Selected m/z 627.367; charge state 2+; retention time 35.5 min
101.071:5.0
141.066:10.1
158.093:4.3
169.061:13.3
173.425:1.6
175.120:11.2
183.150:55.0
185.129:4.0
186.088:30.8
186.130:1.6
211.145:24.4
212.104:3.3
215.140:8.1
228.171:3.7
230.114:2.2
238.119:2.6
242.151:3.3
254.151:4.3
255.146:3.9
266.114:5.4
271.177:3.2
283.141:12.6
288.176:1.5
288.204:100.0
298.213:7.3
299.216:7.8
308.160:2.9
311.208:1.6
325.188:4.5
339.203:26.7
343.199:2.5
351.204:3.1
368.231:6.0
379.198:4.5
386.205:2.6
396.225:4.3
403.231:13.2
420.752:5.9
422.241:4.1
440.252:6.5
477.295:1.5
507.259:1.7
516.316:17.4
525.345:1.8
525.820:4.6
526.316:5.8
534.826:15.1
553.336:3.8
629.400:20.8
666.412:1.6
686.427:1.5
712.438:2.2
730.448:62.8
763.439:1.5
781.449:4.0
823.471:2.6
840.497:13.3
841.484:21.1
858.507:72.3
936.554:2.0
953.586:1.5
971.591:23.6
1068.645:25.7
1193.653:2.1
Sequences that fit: {"ANPLQTLIDLR": 0.99}
PTMs: none
Formula: C55H96N16O17
Bond coverage: 9 of 10
Observed mass: 1252.719 Da
Stretches of unproven order: A1-N2
Peak assignments:
101.071:5.0 imm. Q
141.066:10.1 none
158.093:4.3 a2
169.061:13.3 b2-NH3
173.425:1.6 none
175.120:11.2 y1
183.150:55.0 PL-CO internal
185.129:4.0 none
186.088:30.8 b2
186.130:1.6 none
211.145:24.4 PL internal
212.104:3.3 NP internal
215.140:8.1 TL internal
228.171:3.7 none
230.114:2.2 QT internal
238.119:2.6 none
242.151:3.3 LQ internal
254.151:4.3 none
255.146:3.9 a3
266.114:5.4 b3-NH3
271.177:3.2 y2-NH3
283.141:12.6 b3
288.176:1.5 none
288.204:100.0 y2
298.213:7.3 none
299.216:7.8 none
308.160:2.9 none
311.208:1.6 none
325.188:4.5 NPL internal
339.203:26.7 PLQ internal
343.199:2.5 LQT internal
351.204:3.1 none
368.231:6.0 a4
379.198:4.5 b4-NH3
386.205:2.6 y3-NH3
396.225:4.3 b4
403.231:13.2 y3
420.752:5.9 y7-H2O 2+
422.241:4.1 none
440.252:6.5 PLQT internal
477.295:1.5 y8-H2O 2+
507.259:1.7 b5-NH3
516.316:17.4 y4
525.345:1.8 none
525.820:4.6 y9-H2O 2+
526.316:5.8 y9-NH3 2+
534.826:15.1 y9 2+
553.336:3.8 PLQTL internal
629.400:20.8 y5
666.412:1.6 none
686.427:1.5 none
712.438:2.2 y6-H2O
730.448:62.8 y6
763.439:1.5 none
781.449:4.0 none
823.471:2.6 none
840.497:13.3 y7-H2O
841.484:21.1 y7-NH3
858.507:72.3 y7
936.554:2.0 none
953.586:1.5 y8-H2O
971.591:23.6 y8
1068.645:25.7 y9
1193.653:2.1 none

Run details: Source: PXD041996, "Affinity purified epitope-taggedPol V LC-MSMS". Source species: Arabidopsis thaliana. The protease used was trypsin. Instrument: Q Exactive, HCD.